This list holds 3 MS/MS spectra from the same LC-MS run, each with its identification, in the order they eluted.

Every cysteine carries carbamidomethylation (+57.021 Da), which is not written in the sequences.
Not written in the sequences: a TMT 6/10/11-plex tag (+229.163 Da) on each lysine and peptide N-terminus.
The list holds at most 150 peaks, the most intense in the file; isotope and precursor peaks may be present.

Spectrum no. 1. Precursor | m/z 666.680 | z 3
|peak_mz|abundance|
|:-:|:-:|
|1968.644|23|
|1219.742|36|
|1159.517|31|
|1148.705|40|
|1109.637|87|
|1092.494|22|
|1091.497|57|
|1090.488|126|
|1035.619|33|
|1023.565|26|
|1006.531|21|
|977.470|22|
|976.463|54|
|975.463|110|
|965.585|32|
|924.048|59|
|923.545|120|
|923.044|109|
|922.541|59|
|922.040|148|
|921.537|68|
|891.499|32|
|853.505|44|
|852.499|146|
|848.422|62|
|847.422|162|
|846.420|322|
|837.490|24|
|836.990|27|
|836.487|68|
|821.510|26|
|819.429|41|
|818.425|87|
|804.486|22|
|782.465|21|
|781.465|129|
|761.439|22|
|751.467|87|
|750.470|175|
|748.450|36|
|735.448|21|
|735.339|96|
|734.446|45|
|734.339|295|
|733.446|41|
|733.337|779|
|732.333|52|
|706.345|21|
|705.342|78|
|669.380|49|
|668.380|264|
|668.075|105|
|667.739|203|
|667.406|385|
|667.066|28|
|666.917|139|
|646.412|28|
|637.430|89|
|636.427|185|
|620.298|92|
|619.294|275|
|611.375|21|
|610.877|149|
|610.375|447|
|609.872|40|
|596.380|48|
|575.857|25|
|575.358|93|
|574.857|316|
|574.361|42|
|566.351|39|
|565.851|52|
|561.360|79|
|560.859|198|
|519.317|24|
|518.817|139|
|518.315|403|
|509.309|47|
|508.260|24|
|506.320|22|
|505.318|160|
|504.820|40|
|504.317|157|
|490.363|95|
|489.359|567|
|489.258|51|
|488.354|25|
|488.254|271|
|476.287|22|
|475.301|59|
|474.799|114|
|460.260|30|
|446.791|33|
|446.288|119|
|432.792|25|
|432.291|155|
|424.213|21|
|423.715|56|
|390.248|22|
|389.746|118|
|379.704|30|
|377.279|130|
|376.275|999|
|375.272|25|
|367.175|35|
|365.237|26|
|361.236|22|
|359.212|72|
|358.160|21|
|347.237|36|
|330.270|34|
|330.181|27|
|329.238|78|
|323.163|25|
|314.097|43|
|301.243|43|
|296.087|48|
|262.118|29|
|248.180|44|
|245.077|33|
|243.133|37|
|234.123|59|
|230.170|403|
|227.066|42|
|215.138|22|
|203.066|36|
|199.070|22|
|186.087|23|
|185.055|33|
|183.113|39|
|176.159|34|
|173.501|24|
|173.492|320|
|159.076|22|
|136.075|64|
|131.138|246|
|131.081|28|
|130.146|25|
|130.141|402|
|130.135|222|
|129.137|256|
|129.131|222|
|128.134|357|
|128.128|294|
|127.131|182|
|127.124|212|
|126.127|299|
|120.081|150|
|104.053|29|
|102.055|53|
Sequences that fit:
- EEMNLEDSANFIK (prob. 0.99)
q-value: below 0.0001
Residues whose order the peaks leave open: none
Matched peaks: 376.275 y1, 489.359 y2, 636.427 y3, 750.470 y4, 821.510 y5, 1023.565 y7, 359.212 b1, 488.254 b2, 619.294 b3, 733.337 b4, 846.420 b5, 975.463 b6, 1090.488 b7, 733.446 y4-17, 804.486 y5-17, 1006.531 y7-17, 1159.517 b8-18, 460.260 a2, 705.342 a4, 818.425 a5, 131.081 int. SA-28, 159.076 int. SA, 185.055 int. DS-18, 186.087 int. AN, 203.066 int. DS, 215.138 int. LE-28, 227.066 int. ED-18, 234.123 int. NF-28, 243.133 int. LE, 245.077 int. ED, 262.118 int. NF, 358.160 int. LED, 102.055 imm. E, 104.053 imm. M, 120.081 imm. F, 230.170 whole tag, 126.127 reporter ion, 127.124 reporter ion, 127.131 reporter ion, 128.128 reporter ion, 128.134 reporter ion, 129.131 reporter ion, 129.137 reporter ion, 130.135 reporter ion, 130.141 reporter ion, 130.146 reporter ion, 131.138 reporter ion, 377.279 y1+i, 489.258 b2+i, 490.363 y2+i, 620.298 b3+i, 637.430 y3+i, 706.345 a4+i, 734.339 b4+i, 735.339 b4+2i, 751.467 y4+i, 819.429 a5+i, 847.422 b5+i, 848.422 b5+2i, 976.463 b6+i, 977.470 b6+2i, 1091.497 b7+i, 1092.494 b7+2i

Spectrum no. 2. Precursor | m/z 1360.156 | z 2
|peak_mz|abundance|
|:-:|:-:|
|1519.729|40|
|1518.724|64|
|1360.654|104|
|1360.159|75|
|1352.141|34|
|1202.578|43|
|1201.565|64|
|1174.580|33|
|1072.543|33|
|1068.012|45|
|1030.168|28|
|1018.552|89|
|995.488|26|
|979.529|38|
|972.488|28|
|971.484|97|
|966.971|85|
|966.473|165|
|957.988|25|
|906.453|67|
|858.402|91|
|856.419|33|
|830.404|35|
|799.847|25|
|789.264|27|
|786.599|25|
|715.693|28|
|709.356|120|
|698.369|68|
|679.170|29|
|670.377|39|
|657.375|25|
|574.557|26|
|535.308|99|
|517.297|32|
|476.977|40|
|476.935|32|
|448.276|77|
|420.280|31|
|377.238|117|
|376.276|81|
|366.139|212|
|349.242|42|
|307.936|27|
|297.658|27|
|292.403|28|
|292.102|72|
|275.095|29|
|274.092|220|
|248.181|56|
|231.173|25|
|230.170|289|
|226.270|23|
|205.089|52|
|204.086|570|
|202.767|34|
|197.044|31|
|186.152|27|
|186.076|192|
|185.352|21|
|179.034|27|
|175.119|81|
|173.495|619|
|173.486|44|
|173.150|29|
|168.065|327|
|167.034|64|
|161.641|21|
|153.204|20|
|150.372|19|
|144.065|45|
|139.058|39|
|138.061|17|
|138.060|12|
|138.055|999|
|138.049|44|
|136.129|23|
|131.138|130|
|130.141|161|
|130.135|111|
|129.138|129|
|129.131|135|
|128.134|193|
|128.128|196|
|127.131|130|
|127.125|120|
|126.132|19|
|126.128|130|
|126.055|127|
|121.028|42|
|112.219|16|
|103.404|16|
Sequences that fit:
- FASYCLTEPGSGSDAASLLTSAER (prob. 0.90)
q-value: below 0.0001
Residues whose order the peaks leave open: P9-D14, A15-E23
Matched peaks: 175.119 y1, 1018.552 y10, 1518.724 y16, 377.238 b1, 448.276 b2, 535.308 b3, 698.369 b4, 858.402 b5, 971.484 b6, 1072.543 b7, 1201.565 b8, 517.297 b3-18, 349.242 a1, 420.280 a2, 670.377 a4, 830.404 a5, 1360.159 precursor^2, 230.170 whole tag, 126.128 reporter ion, 126.132 reporter ion, 127.125 reporter ion, 127.131 reporter ion, 128.128 reporter ion, 128.134 reporter ion, 129.131 reporter ion, 129.138 reporter ion, 130.135 reporter ion, 130.141 reporter ion, 131.138 reporter ion, 231.173 whole tag+i, 972.488 b6+i, 1202.578 b8+i, 1360.654 precursor^2+i, 1519.729 y16+i

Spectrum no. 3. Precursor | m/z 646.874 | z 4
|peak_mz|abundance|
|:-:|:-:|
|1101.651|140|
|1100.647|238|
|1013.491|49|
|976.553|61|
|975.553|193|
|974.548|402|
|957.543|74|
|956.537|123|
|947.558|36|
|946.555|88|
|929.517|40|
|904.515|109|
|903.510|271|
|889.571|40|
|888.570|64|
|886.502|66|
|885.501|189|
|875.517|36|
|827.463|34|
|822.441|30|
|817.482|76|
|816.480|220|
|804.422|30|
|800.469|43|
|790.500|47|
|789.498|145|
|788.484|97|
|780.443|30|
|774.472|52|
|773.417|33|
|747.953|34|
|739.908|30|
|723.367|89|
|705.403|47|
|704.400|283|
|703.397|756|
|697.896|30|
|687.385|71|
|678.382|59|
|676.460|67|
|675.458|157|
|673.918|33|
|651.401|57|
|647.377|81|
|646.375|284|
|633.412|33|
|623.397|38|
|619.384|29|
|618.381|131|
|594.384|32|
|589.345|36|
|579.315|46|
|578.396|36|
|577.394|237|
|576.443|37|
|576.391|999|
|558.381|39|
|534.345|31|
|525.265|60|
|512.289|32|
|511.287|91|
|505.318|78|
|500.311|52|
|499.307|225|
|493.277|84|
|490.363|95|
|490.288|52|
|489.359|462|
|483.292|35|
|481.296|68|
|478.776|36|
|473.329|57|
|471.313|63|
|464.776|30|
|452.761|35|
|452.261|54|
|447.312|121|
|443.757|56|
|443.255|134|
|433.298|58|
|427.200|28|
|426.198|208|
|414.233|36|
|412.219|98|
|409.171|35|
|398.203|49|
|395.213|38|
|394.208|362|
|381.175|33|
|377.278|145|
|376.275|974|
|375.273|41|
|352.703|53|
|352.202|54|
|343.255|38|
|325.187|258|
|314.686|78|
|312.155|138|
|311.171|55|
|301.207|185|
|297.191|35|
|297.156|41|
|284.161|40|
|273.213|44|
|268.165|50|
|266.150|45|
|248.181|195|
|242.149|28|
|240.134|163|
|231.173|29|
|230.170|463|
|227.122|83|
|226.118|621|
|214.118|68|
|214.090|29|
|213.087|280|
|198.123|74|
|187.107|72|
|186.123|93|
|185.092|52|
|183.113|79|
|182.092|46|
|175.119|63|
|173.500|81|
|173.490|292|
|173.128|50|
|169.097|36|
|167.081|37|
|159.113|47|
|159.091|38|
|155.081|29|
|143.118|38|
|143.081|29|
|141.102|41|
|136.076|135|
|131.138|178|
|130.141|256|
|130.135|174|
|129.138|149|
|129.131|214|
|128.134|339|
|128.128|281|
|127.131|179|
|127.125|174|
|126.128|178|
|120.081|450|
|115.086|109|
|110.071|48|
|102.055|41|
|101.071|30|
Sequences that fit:
- APTFGISAPQVSVPDVNVSLK (prob. 0.99)
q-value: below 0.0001
Residues whose order the peaks leave open: P2-T3, F4-G5, P9-V13, P14-D15
Matched peaks: 376.275 y1, 489.359 y2, 576.391 y3, 675.458 y4, 789.498 y5, 888.570 y6, 1100.647 y8, 301.207 b1, 499.307 b3, 703.397 b5, 816.480 b6, 903.510 b7, 974.548 b8, 558.381 y3-18, 481.296 b3-18, 885.501 b7-18, 956.537 b8-18, 273.213 a1, 471.313 a3, 788.484 a6, 875.517 a7, 946.555 a8, 141.102 int. AP-28, 159.113 int. VS-28, 169.097 int. AP, 185.092 int. PD-28, 186.123 int. VN-28, 187.107 int. VS, 198.123 int. PQ-28, 213.087 int. PD, 214.118 int. VN, 226.118 int. PQ, 266.150 int. SVP-18, 284.161 int. SVP, 297.156 int. APQ, 312.155 int. VPD, 325.187 int. PQV, 412.219 int. PQVS, 414.233 int. QVSV, 426.198 int. PDVN, 511.287 int. PQVSV, 525.265 int. PDVNV, 101.071 imm. Q, 120.081 imm. F, 230.170 whole tag, 126.128 reporter ion, 127.125 reporter ion, 127.131 reporter ion, 128.128 reporter ion, 128.134 reporter ion, 129.131 reporter ion, 129.138 reporter ion, 130.135 reporter ion, 130.141 reporter ion, 131.138 reporter ion, 214.090 int. PD+i, 227.122 int. PQ+i, 231.173 whole tag+i, 377.278 y1+i, 427.200 int. PDVN+i, 490.363 y2+i, 500.311 b3+i, 512.289 int. PQVSV+i, 577.394 y3+i, 578.396 y3+2i, 676.460 y4+i, 704.400 b5+i, 705.403 b5+2i, 790.500 y5+i, 817.482 b6+i, 886.502 b7-18+i, 889.571 y6+i, 904.515 b7+i, 947.558 a8+i, 957.543 b8-18+i, 975.553 b8+i, 976.553 b8+2i, 1101.651 y8+i

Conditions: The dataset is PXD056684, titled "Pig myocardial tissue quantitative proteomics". Sample from Sus scrofa domesticus. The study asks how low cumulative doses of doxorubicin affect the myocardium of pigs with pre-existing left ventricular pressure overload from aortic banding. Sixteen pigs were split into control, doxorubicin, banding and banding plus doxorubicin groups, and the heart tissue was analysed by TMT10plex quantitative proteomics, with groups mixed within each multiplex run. Peptides were produced with trypsin as the protease. How were the spectra acquired? On Orbitrap Fusion, using HCD.